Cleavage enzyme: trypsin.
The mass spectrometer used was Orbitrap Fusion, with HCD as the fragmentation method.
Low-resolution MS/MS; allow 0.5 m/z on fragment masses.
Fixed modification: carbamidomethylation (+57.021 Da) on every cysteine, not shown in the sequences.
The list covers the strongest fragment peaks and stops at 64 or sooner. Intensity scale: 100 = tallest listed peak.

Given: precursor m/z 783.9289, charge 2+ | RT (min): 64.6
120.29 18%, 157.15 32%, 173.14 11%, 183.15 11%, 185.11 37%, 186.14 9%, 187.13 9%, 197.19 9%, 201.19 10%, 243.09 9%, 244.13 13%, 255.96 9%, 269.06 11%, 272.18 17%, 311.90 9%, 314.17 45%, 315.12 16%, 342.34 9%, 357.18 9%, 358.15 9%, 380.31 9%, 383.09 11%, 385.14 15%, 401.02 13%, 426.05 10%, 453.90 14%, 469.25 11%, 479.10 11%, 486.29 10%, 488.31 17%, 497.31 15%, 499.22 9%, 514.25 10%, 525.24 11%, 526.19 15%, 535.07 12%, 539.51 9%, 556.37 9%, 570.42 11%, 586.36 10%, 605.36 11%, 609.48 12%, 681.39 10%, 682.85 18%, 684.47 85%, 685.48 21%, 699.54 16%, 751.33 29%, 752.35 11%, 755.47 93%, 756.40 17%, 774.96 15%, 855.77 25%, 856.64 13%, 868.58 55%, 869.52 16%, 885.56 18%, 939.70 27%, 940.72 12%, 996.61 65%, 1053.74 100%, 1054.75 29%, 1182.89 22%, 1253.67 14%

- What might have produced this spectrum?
  ALEAEGGALAPVELAR (prob. 0.99)

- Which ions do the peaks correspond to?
  157.15,a2 or y1-H2O
185.11,b2
314.17,b3
357.18,a4
385.14,b4
486.29,a5
488.31,y4
514.25,b5
681.39,b8-H2O
684.47,y6
685.48,y6 isotope
755.47,y7
756.40,y7 isotope
774.96,parent-H2O^2
868.58,y8
869.52,y8 isotope
939.70,y9
940.72,y9 isotope
996.61,y10
1053.74,y11
1054.75,y11 isotope
1253.67,y13